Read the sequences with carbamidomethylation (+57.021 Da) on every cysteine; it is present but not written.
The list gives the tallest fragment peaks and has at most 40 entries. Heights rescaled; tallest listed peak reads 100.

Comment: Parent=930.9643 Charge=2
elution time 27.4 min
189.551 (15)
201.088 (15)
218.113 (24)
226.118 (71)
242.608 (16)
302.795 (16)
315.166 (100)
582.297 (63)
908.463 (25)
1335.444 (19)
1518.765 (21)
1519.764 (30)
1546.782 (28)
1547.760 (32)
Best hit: ARPAADPTGAPAAEAAQPQA
Certainty: tentative
Precursor neutral mass: 1859.914 Da
Labelled peaks: 201.088 y2-NH3, 218.113 y2, 226.118 int QP, 315.166 y3, 582.297 b6, 908.463 b10, 1518.765 a17, 1519.764 a17 isotope, 1546.782 b17

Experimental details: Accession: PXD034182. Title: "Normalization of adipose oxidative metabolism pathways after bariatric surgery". Derived from Homo sapiens. The sample: material: subcutaneous abdominal adipose tissue; clinical group: morbid obesity; time: baseline (at surgery). Protease for the digest: trypsin. MS instrument: Q Exactive HF | fragmentation: HCD.